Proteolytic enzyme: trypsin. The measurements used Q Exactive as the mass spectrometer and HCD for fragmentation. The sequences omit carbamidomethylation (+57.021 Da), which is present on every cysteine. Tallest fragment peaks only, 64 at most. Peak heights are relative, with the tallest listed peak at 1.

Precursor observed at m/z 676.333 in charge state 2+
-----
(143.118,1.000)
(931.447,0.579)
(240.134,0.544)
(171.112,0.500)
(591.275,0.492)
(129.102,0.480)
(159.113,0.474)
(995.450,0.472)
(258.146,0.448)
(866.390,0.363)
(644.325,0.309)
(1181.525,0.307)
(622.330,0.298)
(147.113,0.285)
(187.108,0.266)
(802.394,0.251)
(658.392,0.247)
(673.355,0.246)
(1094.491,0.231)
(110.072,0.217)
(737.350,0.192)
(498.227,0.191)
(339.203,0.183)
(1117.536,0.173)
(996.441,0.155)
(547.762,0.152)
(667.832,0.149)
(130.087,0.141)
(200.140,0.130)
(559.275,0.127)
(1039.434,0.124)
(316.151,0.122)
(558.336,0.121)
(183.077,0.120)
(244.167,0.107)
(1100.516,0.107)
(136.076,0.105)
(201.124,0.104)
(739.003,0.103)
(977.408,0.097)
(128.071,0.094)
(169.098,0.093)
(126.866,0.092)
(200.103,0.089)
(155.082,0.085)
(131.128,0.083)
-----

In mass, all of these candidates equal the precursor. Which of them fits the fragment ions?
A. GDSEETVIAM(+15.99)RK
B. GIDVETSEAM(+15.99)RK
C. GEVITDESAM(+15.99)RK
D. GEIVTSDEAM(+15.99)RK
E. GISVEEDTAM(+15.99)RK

E (GISVEEDTAM(+15.99)RK).

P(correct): 0.99
Peak identities: y1-H2O+ = 129.10, y1-NH3+ = 130.09, a2+ = 143.12, y1+ = 147.11, int. SV-CO = 159.11, int. SV-H2O = 169.10, b2+ = 171.11, int. SV = 187.11, int. IS = 201.12, b3-H2O+ = 240.13, b3+ = 258.15, int. SVE = 316.15, b4-H2O+ = 339.20, y8++ = 498.23, y9++ = 547.76, y5-CH4SO+ = 558.34, y10-CH4SO++ = 559.28, y10++ = 591.28, y5+ = 622.33, prec-CH4SO++ = 644.33, y6+ = 737.35, y7+ = 866.39, y8-CH4SO+ = 931.45, y8+ = 995.45, y10+ = 1181.53